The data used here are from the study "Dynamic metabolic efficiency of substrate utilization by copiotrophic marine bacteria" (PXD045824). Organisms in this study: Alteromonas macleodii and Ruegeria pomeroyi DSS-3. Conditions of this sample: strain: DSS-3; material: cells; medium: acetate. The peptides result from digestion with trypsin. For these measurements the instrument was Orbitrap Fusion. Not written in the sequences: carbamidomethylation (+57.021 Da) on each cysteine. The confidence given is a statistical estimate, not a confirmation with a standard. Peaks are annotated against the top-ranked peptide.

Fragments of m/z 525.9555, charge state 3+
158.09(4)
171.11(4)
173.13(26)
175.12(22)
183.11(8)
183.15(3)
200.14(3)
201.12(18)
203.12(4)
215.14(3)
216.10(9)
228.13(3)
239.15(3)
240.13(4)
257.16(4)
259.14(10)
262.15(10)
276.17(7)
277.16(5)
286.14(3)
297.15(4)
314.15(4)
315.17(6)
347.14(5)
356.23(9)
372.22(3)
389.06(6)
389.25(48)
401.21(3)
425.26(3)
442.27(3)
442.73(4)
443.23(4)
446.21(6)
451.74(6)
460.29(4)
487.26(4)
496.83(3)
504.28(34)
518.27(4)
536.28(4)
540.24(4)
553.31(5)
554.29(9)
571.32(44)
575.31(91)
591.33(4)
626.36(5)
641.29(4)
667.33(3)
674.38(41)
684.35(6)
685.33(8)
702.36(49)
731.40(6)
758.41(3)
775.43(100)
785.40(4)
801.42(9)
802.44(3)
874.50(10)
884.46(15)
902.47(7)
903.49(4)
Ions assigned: y_1 +R at 175.12 | y_2 +T at 276.17 | y_3 +L at 389.25 | y_4 +D at 504.28 | y_5 +A at 575.31 | y_6 +V at 674.38 | y_7 +T at 775.43 | y_8 +V at 874.50 | b_2 +KQ at 257.16 | b_3 +V at 356.23 | b_5 +SQ at 571.32 | b_6 +M at 702.36 | b_7 +V at 801.42 | b_8 +T at 902.47 | b_8++ at 451.74 | y_1-NH3 at 158.09 | y_2-NH3 at 259.14 | y_3-NH3 at 372.22 | y_4-NH3 at 487.26 | y_7-NH3 at 758.41 | b_2-H2O at 239.15 | b_2-NH3 at 240.13 | b_5-H2O at 553.31 | b_5-NH3 at 554.29 | b_5-H2O++ at 277.16 | b_6-H2O at 684.35 | b_6-NH3 at 685.33 | b_8-H2O at 884.46 | b_8-H2O++ at 442.73 | b_8-NH3++ at 443.23 | int(VA) at 171.11 | int(VT-CO) at 173.13 | int(VT-H2O) at 183.11 | int(QV-CO) at 200.14 | int(VT) at 201.12 | int(LT) at 215.14 | int(SQ) at 216.10 | int(QV) at 228.13 | int(VAD) at 286.14 | int(QVS-H2O) at 297.15 | int(QVS) at 315.17 | int(SQM) at 347.14 | int(ADLT) at 401.21 | int(VSQM) at 446.21
Top candidate: KQVSQMVTVADLTR
Match probability: 99%
Alternative assignments: none
Modifications: none | Elemental formula: C66H118N20O22S | Monoisotopic mass: 1574.8450 Da | Precursor mass error: -0.2 ppm | Share of listed intensity explained: 89% | Cleavages seen: 11 of 13 | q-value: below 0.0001 | Species: Ruegeria pomeroyi